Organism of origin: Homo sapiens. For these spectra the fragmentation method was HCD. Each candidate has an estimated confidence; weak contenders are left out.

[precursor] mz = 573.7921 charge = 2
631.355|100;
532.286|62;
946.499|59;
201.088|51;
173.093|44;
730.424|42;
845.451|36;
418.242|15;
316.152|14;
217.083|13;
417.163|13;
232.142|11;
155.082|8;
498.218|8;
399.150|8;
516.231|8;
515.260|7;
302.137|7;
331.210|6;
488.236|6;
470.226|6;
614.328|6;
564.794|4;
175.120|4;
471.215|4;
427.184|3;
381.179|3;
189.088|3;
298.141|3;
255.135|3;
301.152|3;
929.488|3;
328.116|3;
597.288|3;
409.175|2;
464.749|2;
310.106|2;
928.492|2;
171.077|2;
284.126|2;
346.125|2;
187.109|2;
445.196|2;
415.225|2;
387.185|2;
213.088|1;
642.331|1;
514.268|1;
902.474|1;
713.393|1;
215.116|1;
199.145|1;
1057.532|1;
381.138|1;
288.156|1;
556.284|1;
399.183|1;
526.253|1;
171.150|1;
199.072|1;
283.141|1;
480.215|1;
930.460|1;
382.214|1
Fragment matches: {"VV-CO internal": 171.150, "a2": 173.093, "y1": 175.120, "SV internal": 187.109, "TD-CO internal": 189.088, "TD-H2O internal": 199.072, "VV internal": 199.145, "b2": 201.088, "y2-NH3": 215.116, "TD internal": 217.083, "y2": 232.142, "VNS-H2O internal": 283.141, "b3-H2O": 284.126, "TDV-H2O internal": 298.141, "VNS internal": 301.152, "b3": 302.137, "TDV internal": 316.152, "ETD-H2O internal": 328.116, "y3": 331.210, "ETD internal": 346.125, "b4-H2O": 399.150, "b4": 417.163, "y4": 418.242, "ETDV internal": 445.196, "y9-H2O²⁺": 464.749, "a5": 488.236, "b5-H2O": 498.218, "y5-NH3": 515.260, "b5": 516.231, "y5": 532.286, "b6-H2O": 597.288, "y6-NH3": 614.328, "y6": 631.355, "y7-NH3": 713.393, "y7": 730.424, "y8": 845.451, "y9-H2O": 928.492, "y9-H2O M+1": 929.488, "y9": 946.499, "y10-H2O": 1057.532}
Likeliest peptide: AETDVVNSVGR
Match confidence: 99%
Elemental formula: C46H79N15O19 | Monoisotopic mass: 1145.5677 Da | Error: +1.7 ppm | Intensity explained: 91% | Taxon: Homo sapiens | Precursor neutral mass: 1145.570 Da